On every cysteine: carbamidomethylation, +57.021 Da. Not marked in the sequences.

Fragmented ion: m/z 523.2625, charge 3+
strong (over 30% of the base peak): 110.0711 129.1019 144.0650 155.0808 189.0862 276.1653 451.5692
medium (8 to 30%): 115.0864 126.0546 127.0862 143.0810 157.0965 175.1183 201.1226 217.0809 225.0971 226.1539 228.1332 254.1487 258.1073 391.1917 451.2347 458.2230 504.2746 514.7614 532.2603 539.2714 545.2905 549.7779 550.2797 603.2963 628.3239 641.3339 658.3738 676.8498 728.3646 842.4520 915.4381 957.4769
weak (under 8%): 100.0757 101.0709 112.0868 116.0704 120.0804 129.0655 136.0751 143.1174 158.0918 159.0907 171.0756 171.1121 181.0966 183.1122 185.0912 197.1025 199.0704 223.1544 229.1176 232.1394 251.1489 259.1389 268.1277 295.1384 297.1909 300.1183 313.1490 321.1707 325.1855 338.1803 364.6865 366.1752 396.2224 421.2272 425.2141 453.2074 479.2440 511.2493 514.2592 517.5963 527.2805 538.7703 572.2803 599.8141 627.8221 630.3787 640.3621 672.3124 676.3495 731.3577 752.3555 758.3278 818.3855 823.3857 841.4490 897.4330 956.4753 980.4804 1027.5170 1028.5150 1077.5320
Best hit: DTPGVAADLSHIDTR - confident
Modified residues: none
Elemental formula: C65H106N20O25
Theoretical neutral mass: 1566.7638 Da
Matched intensity: 39%
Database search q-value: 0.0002
Organism: Brugia malayi
Observed mass: 1566.766 Da
Stretches of unproven order: D1-T2, G4-V5
Peaks accounted for: y1 at 175.1183, y2 at 276.1653, y3 at 391.1917, y4 at 504.2746, y5 at 641.3339, y5++ at 321.1707, y6 at 728.3646, y6++ at 364.6865, y7 at 841.4490, y7++ at 421.2272, y8 at 956.4753, y9 at 1027.5170, y9++ at 514.2592, y10++ at 549.7779, y12++ at 627.8221, y13++ at 676.3495, y13+++ at 451.2347, b2 at 217.0809, y1-NH3 at 158.0918, y2-NH3 at 259.1389, b2-H2O at 199.0704, a2 at 189.0862, internal GVA at 228.1332, internal PGV at 254.1487, internal AAD at 258.1073, internal PGVA at 325.1855, internal LSH at 338.1803, internal HID at 366.1752, internal PGVAA at 396.2224, internal DLSH at 453.2074, internal PGVAAD at 511.2493, immonium H at 110.0711, immonium R-NH3 at 112.0868

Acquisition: The sample analysed here came from Brugia malayi. Sample conditions: material: whole worms; time: adult male; treatment: PNGase F deglycosylation in 18O water; extract: total tryptic peptides (no enrichment). Peptides were produced with trypsin as the protease. The experiment used Q Exactive as its mass spectrometer.